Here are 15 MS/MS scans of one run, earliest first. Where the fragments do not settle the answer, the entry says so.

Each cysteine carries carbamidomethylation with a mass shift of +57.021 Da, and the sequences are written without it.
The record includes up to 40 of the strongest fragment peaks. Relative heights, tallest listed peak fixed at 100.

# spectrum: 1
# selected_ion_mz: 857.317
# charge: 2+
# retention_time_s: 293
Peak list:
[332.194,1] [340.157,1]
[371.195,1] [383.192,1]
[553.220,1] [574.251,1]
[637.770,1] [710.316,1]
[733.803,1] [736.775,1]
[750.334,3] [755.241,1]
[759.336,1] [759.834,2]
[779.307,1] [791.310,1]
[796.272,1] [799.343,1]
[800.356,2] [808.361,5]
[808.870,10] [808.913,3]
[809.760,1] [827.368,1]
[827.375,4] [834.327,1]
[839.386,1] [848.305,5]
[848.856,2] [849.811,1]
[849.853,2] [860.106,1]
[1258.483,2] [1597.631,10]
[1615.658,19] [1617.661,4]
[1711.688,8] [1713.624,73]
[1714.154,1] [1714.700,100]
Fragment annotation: 340.16 = b3-H2O; 574.25 = b5; 848.31 = prec-H2O++; 1258.48 = y11-H3PO4; 1713.62 = prec
Match: NDKSEEEQS(+79.97)SS(+79.97)SVK (doubtful) / NDKSEEEQS(+79.97)SSS(+79.97)VK (doubtful) / NDKSEEEQS(+79.97)S(+79.97)SSVK (doubtful) / NDKSEEEQSS(+79.97)SS(+79.97)VK (doubtful)
Same sequence; the site is what is uncertain.

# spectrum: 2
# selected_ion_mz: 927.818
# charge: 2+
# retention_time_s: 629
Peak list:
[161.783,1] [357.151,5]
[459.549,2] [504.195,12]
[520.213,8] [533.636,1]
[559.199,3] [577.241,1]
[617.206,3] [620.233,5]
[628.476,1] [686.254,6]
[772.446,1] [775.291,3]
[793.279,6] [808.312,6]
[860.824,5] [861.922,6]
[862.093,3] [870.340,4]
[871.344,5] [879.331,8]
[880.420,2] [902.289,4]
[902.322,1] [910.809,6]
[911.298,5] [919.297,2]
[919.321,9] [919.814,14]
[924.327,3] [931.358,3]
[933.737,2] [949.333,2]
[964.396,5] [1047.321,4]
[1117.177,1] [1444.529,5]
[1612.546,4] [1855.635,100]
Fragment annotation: 357.15 = b4; 520.21 = b5; 577.24 = b6; 775.29 = y7-H2O; 793.28 = y7; 808.31 = b9; 919.30 = prec-NH3++; 949.33 = y9-H3PO4; 1047.32 = y9; 1612.55 = y16
Match: NQGGYGGSSSS(+79.97)SSY(+79.97)GSGR (doubtful) / NQGGYGGSSS(+79.97)SSSY(+79.97)GSGR (doubtful) / NQGGYGGSSS(+79.97)SSSYGS(+79.97)GR (doubtful) / NQGGYGGSSSS(+79.97)SSYGS(+79.97)GR (doubtful)
Same sequence; the site is what is uncertain.

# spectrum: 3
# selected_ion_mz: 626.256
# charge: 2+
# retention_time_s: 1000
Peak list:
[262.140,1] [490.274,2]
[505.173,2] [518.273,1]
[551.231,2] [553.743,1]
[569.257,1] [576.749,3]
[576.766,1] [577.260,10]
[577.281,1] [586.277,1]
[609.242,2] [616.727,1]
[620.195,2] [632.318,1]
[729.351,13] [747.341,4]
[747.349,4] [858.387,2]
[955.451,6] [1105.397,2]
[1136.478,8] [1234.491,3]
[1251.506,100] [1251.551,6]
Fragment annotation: 262.14 = y2; 490.27 = a4; 505.17 = y3; 518.27 = b4; 577.26 = prec-H3PO4++; 620.20 = y4; 632.32 = b5; 747.34 = b6; 1105.40 = b8; 1136.48 = y8; 1251.51 = prec
Match: DRFVNDY(+79.97)DK (confident)
Monoisotopic mass: 1250.4969 Da; Backbone bonds with an ion: 6 of 8

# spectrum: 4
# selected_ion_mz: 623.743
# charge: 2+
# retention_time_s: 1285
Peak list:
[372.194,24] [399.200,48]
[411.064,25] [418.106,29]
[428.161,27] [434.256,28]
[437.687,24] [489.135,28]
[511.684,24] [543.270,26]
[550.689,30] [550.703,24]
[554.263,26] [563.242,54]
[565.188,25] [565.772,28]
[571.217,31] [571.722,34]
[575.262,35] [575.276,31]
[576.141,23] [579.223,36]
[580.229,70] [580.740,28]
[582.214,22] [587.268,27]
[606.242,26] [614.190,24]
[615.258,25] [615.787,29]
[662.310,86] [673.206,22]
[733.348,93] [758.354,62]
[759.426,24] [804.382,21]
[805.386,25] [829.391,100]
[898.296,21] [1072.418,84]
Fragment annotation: 399.20 = y3; 418.11 = b3; 489.14 = b4; 550.69 = b9++; 571.22 = y9-H2O++; 571.72 = y9-NH3++; 580.23 = y9++; 758.35 = y6; 829.39 = y7; 1072.42 = y8
Match: SSY(+79.97)ADMLHDK (confident)
Monoisotopic mass: 1245.4737 Da; Backbone bonds with an ion: 6 of 9

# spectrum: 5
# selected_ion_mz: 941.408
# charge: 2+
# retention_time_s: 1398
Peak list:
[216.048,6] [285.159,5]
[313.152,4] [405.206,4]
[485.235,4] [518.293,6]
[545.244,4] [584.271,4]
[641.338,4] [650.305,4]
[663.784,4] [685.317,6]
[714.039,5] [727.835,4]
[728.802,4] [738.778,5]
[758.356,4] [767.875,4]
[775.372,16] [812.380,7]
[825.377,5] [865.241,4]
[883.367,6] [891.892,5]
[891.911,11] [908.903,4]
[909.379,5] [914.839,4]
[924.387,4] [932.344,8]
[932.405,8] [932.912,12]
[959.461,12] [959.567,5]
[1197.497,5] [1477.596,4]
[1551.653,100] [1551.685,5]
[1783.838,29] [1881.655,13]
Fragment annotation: 313.15 = b4-H2O; 405.21 = y3; 485.24 = b6; 518.29 = y4; 650.31 = y12-H3PO4++; 663.78 = y11++; 685.32 = b8; 758.36 = y6-NH3; 775.37 = y6; 825.38 = b10-H3PO4; 932.41 = prec-H2O++; 932.91 = prec-H2O++ isotope; 959.46 = y8; 1197.50 = y10; 1477.60 = b15; 1551.65 = y14
Match: ASTAPGAEAS(+79.97)PSPCITER (fairly confident)
Monoisotopic mass: 1880.7976 Da; Backbone bonds with an ion: 8 of 17

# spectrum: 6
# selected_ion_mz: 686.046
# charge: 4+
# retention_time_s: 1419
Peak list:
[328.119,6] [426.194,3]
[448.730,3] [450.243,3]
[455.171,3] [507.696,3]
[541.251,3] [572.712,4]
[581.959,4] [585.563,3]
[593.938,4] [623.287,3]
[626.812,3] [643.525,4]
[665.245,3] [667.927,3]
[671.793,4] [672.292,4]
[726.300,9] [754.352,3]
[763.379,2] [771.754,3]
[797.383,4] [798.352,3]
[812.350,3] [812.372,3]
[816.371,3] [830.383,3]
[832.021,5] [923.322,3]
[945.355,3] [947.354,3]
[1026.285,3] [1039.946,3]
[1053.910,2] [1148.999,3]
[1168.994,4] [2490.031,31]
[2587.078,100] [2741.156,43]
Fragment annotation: 450.24 = b5; 593.94 = y15+++; 671.79 = y23++++; 726.30 = y6; 812.35 = y14++; 2490.03 = y21; 2587.08 = y22; 2741.16 = prec
Match: GPPPTDPY(+79.97)GRPPPYDRGDY(+79.97)GPPGR (fairly confident) / GPPPTDPYGRPPPY(+79.97)DRGDY(+79.97)GPPGR (doubtful)
Same sequence; the site is what is uncertain.
Monoisotopic mass: 2740.1472 Da; Backbone bonds with an ion: 7 of 23

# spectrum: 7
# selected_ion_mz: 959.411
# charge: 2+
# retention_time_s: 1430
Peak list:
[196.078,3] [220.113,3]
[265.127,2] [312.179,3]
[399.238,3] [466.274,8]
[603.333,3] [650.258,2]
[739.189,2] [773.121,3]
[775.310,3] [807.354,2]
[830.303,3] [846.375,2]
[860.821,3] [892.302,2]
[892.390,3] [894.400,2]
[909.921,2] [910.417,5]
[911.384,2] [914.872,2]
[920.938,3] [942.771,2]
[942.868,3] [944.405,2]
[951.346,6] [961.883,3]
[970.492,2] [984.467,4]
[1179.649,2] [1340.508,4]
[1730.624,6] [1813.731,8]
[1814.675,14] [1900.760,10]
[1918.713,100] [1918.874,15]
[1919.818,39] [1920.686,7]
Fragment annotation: 312.18 = y2; 775.31 = y11-H2O++; 910.42 = prec-H3PO4++; 1340.51 = y9
Match: VHNNIVY(+79.97)NEY(+79.97)ISHR (doubtful) / VHNNIVY(+79.97)NEYIS(+79.97)HR (doubtful) / VHNNIVYNEY(+79.97)IS(+79.97)HR (doubtful)
Same sequence; the site is what is uncertain.

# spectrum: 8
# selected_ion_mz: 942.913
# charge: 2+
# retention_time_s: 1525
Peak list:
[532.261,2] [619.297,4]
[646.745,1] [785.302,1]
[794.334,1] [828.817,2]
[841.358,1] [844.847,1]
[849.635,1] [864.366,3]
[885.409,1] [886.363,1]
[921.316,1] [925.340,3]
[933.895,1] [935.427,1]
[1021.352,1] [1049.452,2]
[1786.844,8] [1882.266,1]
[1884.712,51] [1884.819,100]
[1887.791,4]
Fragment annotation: 619.30 = y5; 794.33 = y13++; 886.36 = y15++; 933.90 = prec-H2O++; 1884.82 = prec
Match: IPSTENSS(+79.97)QEISVEER (doubtful) / IPSTENS(+79.97)SQEISVEER (doubtful) / IPST(+79.97)ENSSQEISVEER (doubtful)
Same sequence; the site is what is uncertain.

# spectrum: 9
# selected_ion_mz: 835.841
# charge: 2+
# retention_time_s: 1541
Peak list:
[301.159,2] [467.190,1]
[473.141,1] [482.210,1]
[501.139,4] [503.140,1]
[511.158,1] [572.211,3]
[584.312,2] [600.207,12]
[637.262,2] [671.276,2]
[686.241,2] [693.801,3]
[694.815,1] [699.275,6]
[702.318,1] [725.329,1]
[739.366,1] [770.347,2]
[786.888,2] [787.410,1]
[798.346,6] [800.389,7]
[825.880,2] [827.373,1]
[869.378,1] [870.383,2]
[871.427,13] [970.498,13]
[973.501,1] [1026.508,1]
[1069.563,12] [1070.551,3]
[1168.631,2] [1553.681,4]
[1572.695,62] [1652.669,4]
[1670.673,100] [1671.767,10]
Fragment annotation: 467.19 = b4; 637.26 = y10-H3PO4++; 686.24 = y10++; 693.80 = y11-H3PO4++; 770.35 = y5-H2O; 1026.51 = b10-H3PO4; 1670.67 = prec
Match: VSIS(+79.97)EGDDKIEY(+79.97)R (fairly confident)
Monoisotopic mass: 1669.6638 Da; Backbone bonds with an ion: 2 of 12

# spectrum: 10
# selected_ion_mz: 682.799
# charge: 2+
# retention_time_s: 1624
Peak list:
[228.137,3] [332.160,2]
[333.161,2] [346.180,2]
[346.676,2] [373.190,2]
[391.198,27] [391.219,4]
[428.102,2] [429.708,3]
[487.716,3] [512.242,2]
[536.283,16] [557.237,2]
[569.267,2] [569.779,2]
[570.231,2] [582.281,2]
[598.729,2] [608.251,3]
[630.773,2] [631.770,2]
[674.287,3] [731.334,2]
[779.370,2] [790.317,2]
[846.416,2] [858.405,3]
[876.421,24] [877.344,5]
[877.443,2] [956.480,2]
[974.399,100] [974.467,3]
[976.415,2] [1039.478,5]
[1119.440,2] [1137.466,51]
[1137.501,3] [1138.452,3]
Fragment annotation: 228.14 = b2; 346.68 = y6-H3PO4++; 373.19 = b3-H2O; 391.20 = b3; 536.28 = y4; 674.29 = prec-NH3++; 731.33 = b7-H3PO4; 779.37 = y7-H3PO4; 790.32 = y6; 876.42 = y8-H3PO4; 877.34 = y7; 974.40 = y8; 1039.48 = y9-H3PO4; 1119.44 = y9-H2O; 1137.47 = y9
Match: NLYPSSS(+79.97)PYTR (leaning) / NLYPSS(+79.97)SPYTR (doubtful)
Same sequence; the site is what is uncertain.

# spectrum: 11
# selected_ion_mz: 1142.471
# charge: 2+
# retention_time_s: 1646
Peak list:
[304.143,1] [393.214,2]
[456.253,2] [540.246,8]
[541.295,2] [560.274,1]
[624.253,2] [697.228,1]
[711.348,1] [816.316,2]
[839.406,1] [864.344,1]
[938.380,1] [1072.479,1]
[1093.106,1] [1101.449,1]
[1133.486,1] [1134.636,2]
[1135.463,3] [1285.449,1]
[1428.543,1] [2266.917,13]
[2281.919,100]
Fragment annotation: 393.21 = b4-NH3; 540.25 = b5-NH3; 711.35 = b7; 816.32 = y7; 839.41 = b8; 864.34 = y15++; 1133.49 = prec-H2O++
Match: QPAIM(+15.99)PGQSY(+79.97)GLEDGSCSYK (doubtful) / QPAIM(+15.99)PGQS(+79.97)YGLEDGSCSYK (doubtful) / QPAIM(+15.99)PGQSYGLEDGSCSY(+79.97)K (doubtful)
Same sequence; the site is what is uncertain.

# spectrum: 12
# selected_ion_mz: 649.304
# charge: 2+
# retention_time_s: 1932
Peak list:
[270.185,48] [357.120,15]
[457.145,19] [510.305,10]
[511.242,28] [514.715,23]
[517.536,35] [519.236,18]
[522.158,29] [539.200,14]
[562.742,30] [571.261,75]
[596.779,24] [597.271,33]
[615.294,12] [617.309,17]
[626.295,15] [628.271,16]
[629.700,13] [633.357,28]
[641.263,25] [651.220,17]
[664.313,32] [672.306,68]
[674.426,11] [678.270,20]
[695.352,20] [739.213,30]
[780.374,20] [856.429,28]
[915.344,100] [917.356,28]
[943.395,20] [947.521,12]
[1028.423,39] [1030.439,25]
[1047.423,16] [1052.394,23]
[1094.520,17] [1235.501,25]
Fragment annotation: 270.19 = b3; 514.72 = y9++; 562.74 = y10-NH3++; 571.26 = y10++; 615.29 = y6; 626.30 = b5; 672.31 = y7; 780.37 = b7; 915.34 = y8; 1028.42 = y9
Match: GVLLY(+79.97)GPPGCGK (confident)
Monoisotopic mass: 1296.5938 Da; Backbone bonds with an ion: 6 of 11

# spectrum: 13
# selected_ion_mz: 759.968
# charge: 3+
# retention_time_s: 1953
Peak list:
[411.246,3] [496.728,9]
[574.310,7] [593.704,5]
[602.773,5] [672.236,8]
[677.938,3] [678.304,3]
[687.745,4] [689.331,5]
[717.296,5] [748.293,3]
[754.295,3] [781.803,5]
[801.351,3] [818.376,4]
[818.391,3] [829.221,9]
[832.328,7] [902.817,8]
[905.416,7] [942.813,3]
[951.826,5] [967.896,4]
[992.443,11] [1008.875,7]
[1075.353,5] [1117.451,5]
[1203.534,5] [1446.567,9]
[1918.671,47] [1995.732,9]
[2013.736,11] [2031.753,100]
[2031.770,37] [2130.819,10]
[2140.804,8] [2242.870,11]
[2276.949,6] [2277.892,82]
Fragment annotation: 411.25 = y3; 496.73 = y8++; 574.31 = y4; 689.33 = y5; 717.30 = b5; 754.30 = prec-NH3+++; 801.35 = y6-NH3; 818.38 = y6; 832.33 = b6; 902.82 = y13++; 905.42 = y7; 992.44 = y8; 1075.35 = b7; 1203.53 = y10; 1446.57 = y11; 1918.67 = y14; 2013.74 = y15-H2O; 2031.75 = y15; 2130.82 = y16; 2277.89 = prec
Match: FVINY(+79.97)DY(+79.97)PNSSEDYVHR (confident)
Monoisotopic mass: 2276.8817 Da; Backbone bonds with an ion: 13 of 16

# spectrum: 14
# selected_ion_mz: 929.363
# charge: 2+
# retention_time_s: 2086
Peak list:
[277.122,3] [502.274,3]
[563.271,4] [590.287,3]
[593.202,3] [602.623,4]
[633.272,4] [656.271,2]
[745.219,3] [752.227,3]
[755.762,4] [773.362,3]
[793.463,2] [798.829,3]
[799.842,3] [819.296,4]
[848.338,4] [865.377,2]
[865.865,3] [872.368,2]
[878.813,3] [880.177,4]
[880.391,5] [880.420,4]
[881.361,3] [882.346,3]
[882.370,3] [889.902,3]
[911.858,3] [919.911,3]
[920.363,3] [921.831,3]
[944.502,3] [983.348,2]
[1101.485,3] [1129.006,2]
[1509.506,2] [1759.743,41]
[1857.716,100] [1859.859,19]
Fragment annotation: 633.27 = y4; 920.36 = prec-H2O++; 1857.72 = prec
Match: GYFEY(+79.97)IEENKYS(+79.97)R (doubtful) / GY(+79.97)FEYIEENKYS(+79.97)R (doubtful) / GYFEY(+79.97)IEENKY(+79.97)SR (doubtful) / GYFEYIEENKY(+79.97)S(+79.97)R (doubtful)
Same sequence; the site is what is uncertain.

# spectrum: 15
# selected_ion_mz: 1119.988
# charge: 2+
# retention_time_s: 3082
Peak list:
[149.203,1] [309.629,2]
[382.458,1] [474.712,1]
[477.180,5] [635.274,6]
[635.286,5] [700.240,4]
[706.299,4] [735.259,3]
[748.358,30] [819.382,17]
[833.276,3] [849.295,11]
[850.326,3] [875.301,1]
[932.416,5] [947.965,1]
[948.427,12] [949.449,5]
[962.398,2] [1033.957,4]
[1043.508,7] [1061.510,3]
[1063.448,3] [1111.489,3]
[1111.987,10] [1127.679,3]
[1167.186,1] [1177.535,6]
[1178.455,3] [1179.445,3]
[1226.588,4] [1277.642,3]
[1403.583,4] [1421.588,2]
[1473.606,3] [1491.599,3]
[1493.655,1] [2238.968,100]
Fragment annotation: 477.18 = y3; 635.27 = b6; 735.26 = y5; 748.36 = b7; 819.38 = b8; 849.30 = y6; 948.43 = b9; 962.40 = y7; 1033.96 = y17++; 1043.51 = b10-H2O; 1061.51 = b10; 1063.45 = y8; 1111.49 = prec-NH3++; 1178.46 = y9; 1403.58 = y11-NH3; 1473.61 = y12-H2O; 1491.60 = y12; 2238.97 = prec
Match: TAFDEAIAELDTLNEESY(+79.97)K (confident)
Monoisotopic mass: 2237.9617 Da; Backbone bonds with an ion: 11 of 18

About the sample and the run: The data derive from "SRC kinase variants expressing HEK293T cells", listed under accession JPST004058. This sample is of Homo sapiens origin. Cleaved with trypsin.